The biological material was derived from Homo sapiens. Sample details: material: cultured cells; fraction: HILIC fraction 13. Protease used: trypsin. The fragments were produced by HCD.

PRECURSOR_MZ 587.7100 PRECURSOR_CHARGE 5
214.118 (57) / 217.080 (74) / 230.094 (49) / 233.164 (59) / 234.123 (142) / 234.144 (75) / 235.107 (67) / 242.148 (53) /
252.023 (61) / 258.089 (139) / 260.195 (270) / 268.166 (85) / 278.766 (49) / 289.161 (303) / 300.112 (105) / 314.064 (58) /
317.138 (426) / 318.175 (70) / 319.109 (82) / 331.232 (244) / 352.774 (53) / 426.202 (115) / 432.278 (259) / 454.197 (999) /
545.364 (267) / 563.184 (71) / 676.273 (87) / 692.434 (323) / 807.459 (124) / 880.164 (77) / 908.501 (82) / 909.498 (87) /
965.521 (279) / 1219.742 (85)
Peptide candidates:
  C[Carbamidomethyl]RHPTGGSFIRPNKVNFGTDFLTAIK via the M+1 peak (confidence 0.85)
PTMs: carbamidomethylation on C1
Formula: C131H205N39O36S
Theoretical neutral mass: 2932.5130 Da
Backbone bonds with an ion: 10 of 25
Protein's organism: Homo sapiens
Observed mass: 2933.514 Da (M+1 peak)
Order taken from the database: C1-R2, P4-F17, I25-K26
Fragment matches: 260.195 -> y2 | 331.232 -> y3 | 432.278 -> y4 | 545.364 -> y5 | 692.434 -> y6 | 807.459 -> y7 | 908.501 -> y8 | 965.521 -> y9 | 317.138 -> b2 | 454.197 -> b3 | 300.112 -> b2-NH3 | 426.202 -> a3 | 214.118 -> VN internal | 217.080 -> TD internal | 235.107 -> SF internal | 909.498 -> y8 M+1